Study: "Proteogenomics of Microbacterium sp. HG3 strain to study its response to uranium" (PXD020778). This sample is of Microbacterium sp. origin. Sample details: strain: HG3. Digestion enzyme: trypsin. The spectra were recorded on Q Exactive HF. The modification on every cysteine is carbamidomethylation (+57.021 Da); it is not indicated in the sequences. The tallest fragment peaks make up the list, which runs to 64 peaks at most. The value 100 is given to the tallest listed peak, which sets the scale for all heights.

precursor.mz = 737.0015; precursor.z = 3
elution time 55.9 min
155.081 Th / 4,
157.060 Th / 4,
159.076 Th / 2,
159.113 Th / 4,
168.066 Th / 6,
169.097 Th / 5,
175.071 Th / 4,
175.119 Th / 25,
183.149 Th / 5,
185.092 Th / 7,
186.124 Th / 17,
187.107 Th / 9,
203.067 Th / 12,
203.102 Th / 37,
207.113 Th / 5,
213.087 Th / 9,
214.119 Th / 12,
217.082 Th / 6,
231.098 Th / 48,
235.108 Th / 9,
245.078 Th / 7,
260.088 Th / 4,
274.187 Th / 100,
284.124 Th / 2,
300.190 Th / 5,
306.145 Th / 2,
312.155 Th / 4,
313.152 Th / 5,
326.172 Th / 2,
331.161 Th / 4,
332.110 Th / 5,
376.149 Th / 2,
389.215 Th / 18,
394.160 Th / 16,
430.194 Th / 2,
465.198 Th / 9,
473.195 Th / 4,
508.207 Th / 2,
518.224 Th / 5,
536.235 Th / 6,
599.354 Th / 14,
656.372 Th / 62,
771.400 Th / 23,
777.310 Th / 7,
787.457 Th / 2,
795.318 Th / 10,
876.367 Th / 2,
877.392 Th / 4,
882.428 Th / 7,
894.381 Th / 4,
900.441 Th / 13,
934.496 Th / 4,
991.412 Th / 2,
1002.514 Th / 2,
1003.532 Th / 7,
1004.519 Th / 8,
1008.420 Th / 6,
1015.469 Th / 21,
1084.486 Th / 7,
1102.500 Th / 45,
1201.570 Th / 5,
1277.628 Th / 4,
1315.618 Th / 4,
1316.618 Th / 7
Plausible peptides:
  TEYAASDGVNVSDEDGPIDVR - 99%
Chemical formula: C91H141N25O39
Precursor error: +0.4 ppm
Share of listed intensity explained: 87%
Bonds covered: 16 of 20
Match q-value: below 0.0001
Residues the ladder does not order: T1-E2, S6-G8, P17-I18
Identified fragments: 175.12 (y1+); 274.19 (y2+); 389.22 (y3+); 599.35 (y5+); 656.37 (y6+); 771.40 (y7+); 900.44 (y8+); 1015.47 (y9+); 1102.50 (y10+); 1201.57 (y11+); 1315.62 (y12+); 231.10 (b2+); 394.16 (b3+); 465.20 (b4+); 536.24 (b5+); 795.32 (b8+); 894.38 (b9+); 1008.42 (b10+); 882.43 (y8-H2O+); 1084.49 (y10-H2O+); 213.09 (b2-H2O+); 376.15 (b3-H2O+); 518.22 (b5-H2O+); 777.31 (b8-H2O+); 876.37 (b9-H2O+); 203.10 (a2+); 155.08 (int. GP); 159.08 (int. AS); 159.11 (int. VS-CO); 169.10 (int. VS-H2O); 175.07 (int. SD-CO); 186.12 (int. VN-CO); 187.11 (int. VS); 203.07 (int. SD); 207.11 (int. YA-CO); 214.12 (int. VN); 217.08 (int. DE-CO); 235.11 (int. YA); 245.08 (int. DE); 260.09 (int. SDG); 306.15 (int. YAA); 326.17 (int. PID); 332.11 (int. SDE)